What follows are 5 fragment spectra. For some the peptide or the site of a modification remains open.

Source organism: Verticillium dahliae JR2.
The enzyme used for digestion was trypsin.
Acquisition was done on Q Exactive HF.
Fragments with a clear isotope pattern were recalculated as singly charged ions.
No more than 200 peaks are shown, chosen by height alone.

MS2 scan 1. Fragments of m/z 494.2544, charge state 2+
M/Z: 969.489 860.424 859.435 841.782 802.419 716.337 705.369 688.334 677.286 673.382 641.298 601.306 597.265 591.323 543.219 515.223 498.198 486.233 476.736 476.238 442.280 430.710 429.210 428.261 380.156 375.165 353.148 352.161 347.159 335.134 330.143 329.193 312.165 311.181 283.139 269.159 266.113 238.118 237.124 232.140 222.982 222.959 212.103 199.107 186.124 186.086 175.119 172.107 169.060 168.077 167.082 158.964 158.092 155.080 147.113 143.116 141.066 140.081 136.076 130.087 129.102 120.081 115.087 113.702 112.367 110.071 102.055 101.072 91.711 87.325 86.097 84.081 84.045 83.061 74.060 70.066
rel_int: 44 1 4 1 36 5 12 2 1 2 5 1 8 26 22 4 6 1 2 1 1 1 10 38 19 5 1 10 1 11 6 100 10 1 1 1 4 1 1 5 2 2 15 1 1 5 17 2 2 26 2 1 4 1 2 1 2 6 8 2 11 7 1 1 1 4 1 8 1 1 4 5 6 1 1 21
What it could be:
1. QGPNYVPGR (very strong, 99%)
What each peak is:
ion	m/z
y1	175.119
y2	232.140
y3	329.193
y4	428.261
y5	591.323
y6	705.369
y7	802.419
y8	859.435
b2	186.086
b3	283.139
y3-18	311.181
y3-17	312.165
y6-17	688.334
b2-18	168.077
b2-17	169.060
b3-17	266.113
b4-17	380.156
b5-17	543.219
b6-18	641.298
a1	101.072
a2	158.092
int. GP	155.080
int. PN	212.103
int. PNY	375.165
P immonium	70.066
Q-17 immonium	84.045
Y immonium	136.076

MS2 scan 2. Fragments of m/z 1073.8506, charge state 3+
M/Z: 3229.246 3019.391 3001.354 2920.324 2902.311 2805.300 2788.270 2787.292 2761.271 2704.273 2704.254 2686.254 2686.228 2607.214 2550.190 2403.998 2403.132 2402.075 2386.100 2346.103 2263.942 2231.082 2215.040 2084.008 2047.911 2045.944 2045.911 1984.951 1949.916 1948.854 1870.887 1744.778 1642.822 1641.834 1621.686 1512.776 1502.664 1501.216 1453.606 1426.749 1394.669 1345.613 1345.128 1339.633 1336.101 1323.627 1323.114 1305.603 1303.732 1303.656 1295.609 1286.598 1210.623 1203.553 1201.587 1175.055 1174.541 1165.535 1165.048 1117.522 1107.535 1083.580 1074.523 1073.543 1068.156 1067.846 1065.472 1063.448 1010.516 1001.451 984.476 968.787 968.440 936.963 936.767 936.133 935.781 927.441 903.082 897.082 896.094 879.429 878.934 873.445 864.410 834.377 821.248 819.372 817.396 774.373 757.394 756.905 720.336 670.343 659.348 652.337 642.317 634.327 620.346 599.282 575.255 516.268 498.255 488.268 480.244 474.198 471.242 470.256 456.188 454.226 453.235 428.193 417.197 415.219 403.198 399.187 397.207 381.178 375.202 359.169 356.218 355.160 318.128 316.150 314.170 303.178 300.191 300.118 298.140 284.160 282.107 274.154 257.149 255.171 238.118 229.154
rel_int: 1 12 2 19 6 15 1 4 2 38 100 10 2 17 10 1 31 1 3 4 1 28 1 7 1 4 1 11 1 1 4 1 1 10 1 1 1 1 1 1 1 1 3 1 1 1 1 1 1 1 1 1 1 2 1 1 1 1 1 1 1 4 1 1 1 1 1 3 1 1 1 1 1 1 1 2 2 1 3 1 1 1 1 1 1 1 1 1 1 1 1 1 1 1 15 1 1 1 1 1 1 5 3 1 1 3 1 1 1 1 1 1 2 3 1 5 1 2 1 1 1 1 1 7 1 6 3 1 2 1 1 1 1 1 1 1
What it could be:
1. TVVDTPGFGDFVNNDESWRPIVDNIEQR (very strong, 99%)
What each peak is:
ion	m/z
y2	303.178
y5	659.348
y6	774.373
y7	873.445
y9	1083.580
y10^2	620.346
y12	1512.776
y12^2	756.905
y13	1641.834
y14^2	878.934
y15	1870.887
y16	1984.951
y17	2084.008
y18	2231.082
y19	2346.103
y20	2403.132
y21	2550.190
y22	2607.214
y23	2704.273
y24	2805.300
y25	2920.324
y26	3019.391
b3	300.191
b4	415.219
b5	516.268
b7	670.343
b8	817.396
b20^2	1117.522
b25^2	1394.669
y5-17	642.317
y15-17^2	927.441
y16-17^2	984.476
y18-17^2	1107.535
y20-17	2386.100
y22-17^2	1295.609
y23-18	2686.254
y24-18	2787.292
y25-18	2902.311
y26-18^2	1501.216
b4-18	397.207
b5-18	498.255
b7-18	652.337
b21-18^2	1165.048
a5	488.268
p-18^3	1067.846
p-17^3	1068.156
int. VDT-18	298.140
int. VVD	314.170
int. VDT	316.150
int. PGFG	359.169
int. TPGF	403.198
int. PGFGD	474.198
y14^2 iso1	879.429

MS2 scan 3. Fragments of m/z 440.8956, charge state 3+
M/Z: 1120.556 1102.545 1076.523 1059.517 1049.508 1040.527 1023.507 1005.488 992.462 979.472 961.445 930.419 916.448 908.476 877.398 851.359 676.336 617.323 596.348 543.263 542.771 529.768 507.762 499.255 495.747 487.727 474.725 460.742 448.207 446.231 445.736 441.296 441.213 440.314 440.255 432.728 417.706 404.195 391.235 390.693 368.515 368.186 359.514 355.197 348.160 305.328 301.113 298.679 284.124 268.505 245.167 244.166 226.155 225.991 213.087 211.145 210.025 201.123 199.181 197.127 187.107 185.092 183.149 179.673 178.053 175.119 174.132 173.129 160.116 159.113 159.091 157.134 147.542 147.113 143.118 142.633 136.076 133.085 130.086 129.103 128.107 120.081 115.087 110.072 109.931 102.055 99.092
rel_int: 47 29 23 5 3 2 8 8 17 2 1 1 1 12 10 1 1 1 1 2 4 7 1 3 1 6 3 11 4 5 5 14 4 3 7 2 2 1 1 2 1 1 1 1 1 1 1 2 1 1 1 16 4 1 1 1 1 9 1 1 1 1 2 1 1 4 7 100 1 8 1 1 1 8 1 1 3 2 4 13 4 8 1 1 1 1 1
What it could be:
1. SLPDAVTIIEPK plus a calcium ion in place of two protons (+37.947 Da), site not determined (weak, 40%)
What each peak is:
ion	m/z
y1	147.113
y2	244.166
y8	908.476
y9	1023.507
y10	1120.556
y11^2	617.323
b2	201.123
y1-18	129.103
y1-17	130.086
y2-18	226.155
y8-18^2	445.736
y8-17^2	446.231
y9-18	1005.488
y10-18	1102.545
a2	173.129
int. LP-28	183.149
int. PD-28	185.092
int. LP	211.145
int. PD	213.087
int. PDA	284.124
a2 iso1	174.132
y2 iso1	245.167

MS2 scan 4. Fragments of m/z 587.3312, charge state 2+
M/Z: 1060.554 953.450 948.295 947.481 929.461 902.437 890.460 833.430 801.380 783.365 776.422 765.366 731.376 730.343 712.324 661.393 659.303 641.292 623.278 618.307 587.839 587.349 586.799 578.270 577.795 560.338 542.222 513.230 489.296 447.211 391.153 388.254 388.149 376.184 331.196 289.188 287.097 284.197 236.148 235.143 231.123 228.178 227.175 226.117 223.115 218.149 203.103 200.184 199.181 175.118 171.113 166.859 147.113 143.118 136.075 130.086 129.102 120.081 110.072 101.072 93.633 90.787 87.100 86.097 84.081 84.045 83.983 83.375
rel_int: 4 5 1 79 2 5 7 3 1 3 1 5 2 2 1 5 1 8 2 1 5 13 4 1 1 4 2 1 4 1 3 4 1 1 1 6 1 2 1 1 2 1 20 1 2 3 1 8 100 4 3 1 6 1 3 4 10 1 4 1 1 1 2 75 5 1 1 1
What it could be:
1. IIGGGDTATVAAK (strong, 90%)
What each peak is:
ion	m/z
y1	147.113
y2	218.149
y3	289.188
y4	388.254
y5	489.296
y6	560.338
y7	661.393
y7^2	331.196
y8	776.422
y9	833.430
y10	890.460
y11	947.481
y12	1060.554
b2	227.175
b3	284.197
y1-18	129.102
y1-17	130.086
y11-18	929.461
a2	199.181
int. IG-28	143.118
int. IG	171.113
int. GGGD	287.097
K-17 immonium	84.081
L/I immonium	86.097
L/I immonium iso1	87.100
a2 iso1	200.184
b2 iso1	228.178

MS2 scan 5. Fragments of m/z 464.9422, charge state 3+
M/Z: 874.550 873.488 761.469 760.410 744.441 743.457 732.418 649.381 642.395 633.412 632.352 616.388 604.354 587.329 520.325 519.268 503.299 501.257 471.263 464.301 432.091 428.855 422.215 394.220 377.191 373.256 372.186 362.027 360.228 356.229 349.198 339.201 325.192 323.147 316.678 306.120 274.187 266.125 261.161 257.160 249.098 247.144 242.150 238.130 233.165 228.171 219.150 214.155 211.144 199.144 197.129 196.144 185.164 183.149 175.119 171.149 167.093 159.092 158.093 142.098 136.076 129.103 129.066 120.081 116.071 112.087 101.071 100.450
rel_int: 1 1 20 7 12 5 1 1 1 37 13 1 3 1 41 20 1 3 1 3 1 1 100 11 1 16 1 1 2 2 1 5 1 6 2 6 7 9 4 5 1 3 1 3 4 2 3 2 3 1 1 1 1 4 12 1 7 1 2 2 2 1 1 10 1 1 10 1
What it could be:
1. (cam)-HAGVPLQLFVVR (weak, 55%)
2. H(cam)AGVPLQLFVVR (very weak, 15%)
Same sequence; the site is what is uncertain.
What each peak is under the best match:
ion	m/z
y1	175.119
y2	274.187
y3	373.256
y4	520.325
y5	633.412
y6	761.469
y7	874.550
b2	266.125
b3	323.147
b4	422.215
b5	519.268
b6	632.352
b6^2	316.678
b7	760.410
b8	873.488
y1-17	158.093
y2-17	257.160
y3-17	356.229
y4-17	503.299
y5-17	616.388
y6-17	744.441
b5-18	501.257
a1	167.093
a2	238.130
a4	394.220
a6	604.354
a7	732.418
int. AG	129.066
int. VV-28	171.149
int. PL-28	183.149
int. VP	197.129
int. VV	199.144
int. PL	211.144
int. LQ-28	214.155
int. FV-28	219.150
int. LF-28	233.165
int. LQ	242.150
int. FV	247.144
int. LF	261.161
int. PLQ	339.201
int. LFV	360.228
Q immonium	101.071
R-17 immonium	112.087
F immonium	120.081